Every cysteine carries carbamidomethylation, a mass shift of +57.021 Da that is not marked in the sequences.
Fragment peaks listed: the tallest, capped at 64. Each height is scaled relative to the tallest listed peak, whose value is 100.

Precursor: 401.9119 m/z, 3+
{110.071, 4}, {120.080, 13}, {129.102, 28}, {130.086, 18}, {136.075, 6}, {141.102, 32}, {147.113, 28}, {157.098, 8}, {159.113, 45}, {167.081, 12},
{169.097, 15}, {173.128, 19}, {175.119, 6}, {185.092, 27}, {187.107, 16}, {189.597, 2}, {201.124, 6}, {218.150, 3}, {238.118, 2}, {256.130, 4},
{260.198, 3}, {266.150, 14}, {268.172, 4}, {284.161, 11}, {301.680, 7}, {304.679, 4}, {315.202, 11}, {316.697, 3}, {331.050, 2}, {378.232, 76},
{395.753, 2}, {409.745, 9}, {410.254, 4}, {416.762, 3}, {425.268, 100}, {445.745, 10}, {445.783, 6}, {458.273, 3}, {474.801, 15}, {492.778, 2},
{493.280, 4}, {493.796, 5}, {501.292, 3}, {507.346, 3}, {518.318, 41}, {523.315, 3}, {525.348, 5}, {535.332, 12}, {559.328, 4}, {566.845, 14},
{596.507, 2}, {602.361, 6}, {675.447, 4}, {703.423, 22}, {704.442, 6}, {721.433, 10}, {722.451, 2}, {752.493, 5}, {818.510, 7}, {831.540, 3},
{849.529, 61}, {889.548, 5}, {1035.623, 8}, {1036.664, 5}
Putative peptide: APSVPARPLPAK [99%]
Modified residues: none | Chemical formula: C55H94N16O14 | Calculated mass: 1202.7135 Da | Precursor mass error: +0.3 ppm | Intensity explained: 75% | Backbone bonds with an ion: 7 of 11 | Protein match: Disintegrin and metalloproteinase domain-containing protein 12 (ADAM12, O43184) | Residues: 828-839 | Protein's organism: Homo sapiens | Neutral mass: 1202.714 Da
Peak labels:
  129.102 y1-H2O
  130.086 y1-NH3
  141.102 a2
  147.113 y1
  157.098 int PS-CO
  159.113 int SV-CO
  167.081 int PS-H2O
  169.097 b2
  185.092 int PS
  187.107 int SV
  201.124 y2-NH3
  218.150 y2
  238.118 b3-H2O
  256.130 b3
  266.150 int PSV-H2O
  284.161 int PSV
  315.202 y3
  378.232 y11^3
  416.762 y8-NH3^2
  425.268 y8^2
  474.801 y9^2
  493.796 b10^2
  518.318 y10^2
  535.332 int PARPL
  566.845 y11^2
  602.361 p^2
  849.529 y8
  1035.623 y10

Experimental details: The specimen is from Homo sapiens. The digestion used trypsin. Precursor fragmentation: HCD.